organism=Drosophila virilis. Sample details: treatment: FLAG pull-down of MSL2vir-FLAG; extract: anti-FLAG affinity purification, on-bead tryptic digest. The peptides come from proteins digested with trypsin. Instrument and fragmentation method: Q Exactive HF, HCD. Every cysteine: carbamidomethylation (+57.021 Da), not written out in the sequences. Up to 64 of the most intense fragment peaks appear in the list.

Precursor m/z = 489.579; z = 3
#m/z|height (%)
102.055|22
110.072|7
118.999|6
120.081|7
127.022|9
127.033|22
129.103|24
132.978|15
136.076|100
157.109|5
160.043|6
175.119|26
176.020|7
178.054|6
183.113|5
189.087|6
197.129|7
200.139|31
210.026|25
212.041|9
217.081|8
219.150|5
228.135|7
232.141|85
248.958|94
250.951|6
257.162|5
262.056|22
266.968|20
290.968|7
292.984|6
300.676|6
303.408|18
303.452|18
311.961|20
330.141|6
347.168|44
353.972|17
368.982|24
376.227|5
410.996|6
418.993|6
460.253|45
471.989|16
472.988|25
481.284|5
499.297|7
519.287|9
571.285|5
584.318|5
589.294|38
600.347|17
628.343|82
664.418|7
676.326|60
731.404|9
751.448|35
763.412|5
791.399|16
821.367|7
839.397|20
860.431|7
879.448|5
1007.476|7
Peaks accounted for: 175.119 y1+ +R | 232.141 y2+ +G | 347.168 y3+ +D | 460.253 y4+ +I | 589.294 y5+ +E | 676.326 y6+ +S | 839.397 y7+ +Y | 499.297 b4+ | 628.343 b5+ +E | 791.399 b6+ +Y | 1007.476 b8+ +SE | 157.109 y1-H2O+ | 330.141 y3-NH3+ | 571.285 y5-H2O+ | 481.284 b4-H2O+ | 860.431 b7-H2O+ | 600.347 a5+ | 763.412 a6+ | 189.087 int(SE-CO) | 217.081 int(SE) | 102.055 imm. E | 136.076 imm. Y
Best match: IRQTEYSEIDGR (0.99)
Modified residues: none; Molecular formula: C61H99N19O23; Theoretical neutral mass: 1465.7161 Da; Source protein: Lamin Dm0 (Dvir\GJ19583, B4LU12); Residues: 247-258; Species: Drosophila virilis